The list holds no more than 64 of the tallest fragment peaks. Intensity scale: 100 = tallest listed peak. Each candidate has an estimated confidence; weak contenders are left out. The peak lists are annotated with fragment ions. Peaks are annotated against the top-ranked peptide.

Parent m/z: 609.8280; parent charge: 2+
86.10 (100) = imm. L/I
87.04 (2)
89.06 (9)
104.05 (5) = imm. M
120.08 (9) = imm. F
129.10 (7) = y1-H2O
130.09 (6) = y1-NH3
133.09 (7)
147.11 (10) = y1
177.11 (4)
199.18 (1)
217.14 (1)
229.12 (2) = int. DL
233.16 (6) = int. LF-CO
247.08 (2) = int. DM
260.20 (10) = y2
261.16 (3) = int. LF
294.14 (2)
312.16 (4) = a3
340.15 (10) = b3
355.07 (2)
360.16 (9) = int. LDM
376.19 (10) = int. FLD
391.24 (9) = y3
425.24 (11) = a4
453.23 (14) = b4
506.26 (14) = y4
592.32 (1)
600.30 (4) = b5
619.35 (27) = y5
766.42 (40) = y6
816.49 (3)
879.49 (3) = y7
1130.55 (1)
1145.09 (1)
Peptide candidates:
1) [-17.0265]-QDLLFLDMLK [0.99]
Mass error: +4.0 ppm; Protein's organism: Homo sapiens; Neutral mass: 1217.641 Da

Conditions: The material is from Homo sapiens. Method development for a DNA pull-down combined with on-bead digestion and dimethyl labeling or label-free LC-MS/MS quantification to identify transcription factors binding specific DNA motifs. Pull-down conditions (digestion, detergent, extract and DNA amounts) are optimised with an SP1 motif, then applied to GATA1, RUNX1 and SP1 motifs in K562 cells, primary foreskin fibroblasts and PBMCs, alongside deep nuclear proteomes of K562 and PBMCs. Conditions of this sample: material: peripheral blood mononuclear cell nuclear extract; treatment: none (nuclear proteome); extract: nuclear extract, FASP digest; method: label-free, SAX fractionation; fraction: SAX pH 3. Digestion was done with trypsin. For these spectra the fragmentation method was HCD.